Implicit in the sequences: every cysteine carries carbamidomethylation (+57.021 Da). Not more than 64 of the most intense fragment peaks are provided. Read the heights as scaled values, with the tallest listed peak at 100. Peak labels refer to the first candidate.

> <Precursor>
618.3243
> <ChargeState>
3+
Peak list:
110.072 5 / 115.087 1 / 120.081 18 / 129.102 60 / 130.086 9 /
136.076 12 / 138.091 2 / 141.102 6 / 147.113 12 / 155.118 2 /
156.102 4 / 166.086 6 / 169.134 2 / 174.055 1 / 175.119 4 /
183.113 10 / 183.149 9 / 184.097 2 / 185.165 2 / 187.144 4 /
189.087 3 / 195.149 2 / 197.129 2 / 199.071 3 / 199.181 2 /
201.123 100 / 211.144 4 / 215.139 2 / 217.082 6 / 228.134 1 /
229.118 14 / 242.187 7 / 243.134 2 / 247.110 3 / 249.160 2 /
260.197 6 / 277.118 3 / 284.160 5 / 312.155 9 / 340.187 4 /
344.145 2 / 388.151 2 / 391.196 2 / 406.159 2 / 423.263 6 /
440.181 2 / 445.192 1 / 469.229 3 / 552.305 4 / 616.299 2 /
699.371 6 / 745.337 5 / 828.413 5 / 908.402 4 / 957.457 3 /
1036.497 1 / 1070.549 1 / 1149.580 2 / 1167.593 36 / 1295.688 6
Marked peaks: 147.113 is y1 | 260.197 is y2 | 423.263 is y3 | 552.305 is y4 | 699.371 is y5 | 828.413 is y6 | 957.457 is y7 | 1070.549 is y8 | 1167.593 is y9 | 1295.688 is y10 | 229.118 is b2 | 344.145 is b3 | 445.192 is b4 | 129.102 is y1-H2O | 130.086 is y1-NH3 | 242.187 is y2-H2O | 1149.580 is y9-H2O | 201.123 is a2 | 183.149 is internal PL-CO | 187.144 is internal TL-CO | 189.087 is internal DT-CO | 197.129 is internal TL-H2O | 199.071 is internal DT-H2O | 211.144 is internal PL | 215.139 is internal TL | 217.082 is internal DT | 243.134 is internal LE | 277.118 is internal EF | 340.187 is internal PLE | 388.151 is internal EEF-H2O | 406.159 is internal EEF | 440.181 is internal FEY | 469.229 is internal PLEE | 616.299 is internal PLEEF | 745.337 is internal PLEEFE | 120.081 is immonium F | 136.076 is immonium Y
Interpretation: DLDTLKPLEEFEYLK, very high
Backbone bonds with an ion: 13 of 14

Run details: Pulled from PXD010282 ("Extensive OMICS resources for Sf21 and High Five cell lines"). The study covers Spodoptera frugiperda and Trichoplusia ni. The sample: strain: Sf21; material: cells; extract: tryptic peptides, high pH reversed-phase prefractionated; method: MaxQuant Andromeda peak list, HCD FTMS. Enzymatic digestion was performed using trypsin. Fragments with a clear isotope pattern were recalculated as singly charged ions.